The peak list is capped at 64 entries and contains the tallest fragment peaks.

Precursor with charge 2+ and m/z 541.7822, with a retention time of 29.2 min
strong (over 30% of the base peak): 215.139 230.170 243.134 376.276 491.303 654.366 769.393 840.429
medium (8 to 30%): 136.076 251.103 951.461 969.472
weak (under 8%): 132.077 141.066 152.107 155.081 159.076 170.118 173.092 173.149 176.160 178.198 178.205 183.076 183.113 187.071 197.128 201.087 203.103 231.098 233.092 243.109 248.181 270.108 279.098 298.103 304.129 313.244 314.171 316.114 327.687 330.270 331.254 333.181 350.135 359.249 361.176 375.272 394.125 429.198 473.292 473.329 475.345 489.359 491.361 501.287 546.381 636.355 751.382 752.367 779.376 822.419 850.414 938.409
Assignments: y1 = 376.276, y2 = 491.303, y3 = 654.366, y4 = 769.393, y5 = 840.429, y6 = 969.472, b2 = 243.134, b3 = 314.171, b4 = 429.198, y1-17 = 359.249, y2-18 = 473.292, y3-18 = 636.355, y4-18 = 751.382, y4-17 = 752.367, y5-18 = 822.419, y6-18 = 951.461, a2 = 215.139, internal-AD-28 = 159.076, internal-EA-28 = 173.092, internal-EA-18 = 183.076, internal-AD = 187.071, internal-EA = 201.087, internal-DY-28 = 251.103, internal-DY = 279.098, internal-EAD-18 = 298.103, internal-EAD = 316.114, internal-ADY = 350.135, internal-DYD = 394.125, immonium Y = 136.076, intact tag = 230.170
Match: LEADYDK(+229.16), confident, 99%
Modified residues: a TMT 6/10/11-plex tag on K7; Molecular formula: C45[13C]4H76N9[15N]O17; Calculated monoisotopic mass: 1081.5494 Da; Mass error: +0.4 ppm; Matched intensity: 91%; Bond coverage: 6 of 6; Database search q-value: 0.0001; From protein: Regulator of nonsense transcripts 1 (Upf1, Q9EPU0); Residues: 307-313; Taxon: Mus musculus; Stretches of unproven order: none

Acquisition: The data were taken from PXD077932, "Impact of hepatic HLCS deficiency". The material is from Mus musculus. Conditions of this sample: run type: fraction series; material: liver; genotype: Hlcs floxed; time: 24 h fasted; tmt mix: eGFP-injected control and iCre-injected Hlcs liver knockout; fraction: 15. Cleaved with trypsin. Tandem mass spectra were obtained on Orbitrap Fusion Lumos by means of HCD fragmentation.